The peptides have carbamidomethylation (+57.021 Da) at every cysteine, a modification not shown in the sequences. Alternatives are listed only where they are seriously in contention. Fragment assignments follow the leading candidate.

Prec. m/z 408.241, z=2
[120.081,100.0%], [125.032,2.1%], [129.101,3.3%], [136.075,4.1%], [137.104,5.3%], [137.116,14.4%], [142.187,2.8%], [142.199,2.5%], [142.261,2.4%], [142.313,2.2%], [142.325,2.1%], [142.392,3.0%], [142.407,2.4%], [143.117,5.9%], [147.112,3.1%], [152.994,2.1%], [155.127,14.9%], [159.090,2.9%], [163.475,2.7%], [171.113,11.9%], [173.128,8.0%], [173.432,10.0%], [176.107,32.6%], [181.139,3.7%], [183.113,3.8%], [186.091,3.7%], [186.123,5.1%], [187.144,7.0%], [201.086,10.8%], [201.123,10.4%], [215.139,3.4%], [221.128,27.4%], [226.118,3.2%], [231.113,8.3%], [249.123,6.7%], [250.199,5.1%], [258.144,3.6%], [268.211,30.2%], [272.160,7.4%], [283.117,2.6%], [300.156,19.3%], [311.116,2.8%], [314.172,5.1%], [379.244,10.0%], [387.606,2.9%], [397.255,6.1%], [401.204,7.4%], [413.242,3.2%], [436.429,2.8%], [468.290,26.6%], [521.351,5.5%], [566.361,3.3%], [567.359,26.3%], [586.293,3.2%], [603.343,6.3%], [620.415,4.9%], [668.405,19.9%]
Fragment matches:
155.127  y1 +K[+8.0142]
268.211  y2 +L
397.255  y3 +E
468.290  y4 +A
567.359  y5 +V
668.405  y6 +T
249.123  b2 +FT
137.116  y1-H2O
250.199  y2-H2O
379.244  y3-H2O
231.113  b2-H2O
221.128  a2
143.117  internal-VA-CO
171.113  internal-VA
173.128  internal-TV-CO
183.113  internal-TV-H2O
201.086  internal-AE
201.123  internal-TV
272.160  internal-TVA
300.156  internal-VAE
314.172  internal-AEL
401.204  internal-TVAE
413.242  internal-VAEL
120.081  imm F
Proposed peptide: FTVAELK[+8.0142]
Confidence: 99%
Elemental formula: C32[13C]6H62N6[15N]2O11
Theoretical neutral mass: 814.4680 Da
Share of listed intensity explained: 72%
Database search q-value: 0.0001
Protein's organism: Homo sapiens
Observed mass: 814.467 Da
Order taken from the database: none

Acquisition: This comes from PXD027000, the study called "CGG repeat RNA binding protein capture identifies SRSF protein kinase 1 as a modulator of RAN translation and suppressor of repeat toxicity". This sample is of Homo sapiens origin. Experimental condition: strain: HEK293T; material: cells; extract: FLAG pull-down of PP7-tagged RNA. The sample was digested using trypsin. Spectra were acquired by HCD fragmentation; the instrument was Orbitrap Fusion.